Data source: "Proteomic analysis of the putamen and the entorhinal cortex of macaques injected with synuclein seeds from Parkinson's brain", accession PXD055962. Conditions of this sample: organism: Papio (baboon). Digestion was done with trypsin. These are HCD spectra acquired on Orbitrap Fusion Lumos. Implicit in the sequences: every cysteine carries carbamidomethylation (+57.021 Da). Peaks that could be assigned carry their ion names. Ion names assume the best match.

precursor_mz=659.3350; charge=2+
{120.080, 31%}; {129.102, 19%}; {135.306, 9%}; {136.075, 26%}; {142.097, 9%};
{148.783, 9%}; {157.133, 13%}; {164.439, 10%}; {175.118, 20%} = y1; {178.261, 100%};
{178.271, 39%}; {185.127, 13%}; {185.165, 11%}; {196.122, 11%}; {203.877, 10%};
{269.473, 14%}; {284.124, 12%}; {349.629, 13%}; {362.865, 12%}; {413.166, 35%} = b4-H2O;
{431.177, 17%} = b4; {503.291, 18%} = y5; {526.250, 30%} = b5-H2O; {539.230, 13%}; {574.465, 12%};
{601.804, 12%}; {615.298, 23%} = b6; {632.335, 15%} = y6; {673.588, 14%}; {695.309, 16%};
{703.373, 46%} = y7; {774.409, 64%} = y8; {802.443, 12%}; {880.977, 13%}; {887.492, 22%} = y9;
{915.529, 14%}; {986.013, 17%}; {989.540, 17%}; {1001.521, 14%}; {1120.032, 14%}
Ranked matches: {"[+42.0106]-SAETLAAEAVASR": "99%"}
Chemical formula: C54H92N16O22
Bonds covered: 6 of 12
Order taken from the database: S1-T4, A9-S12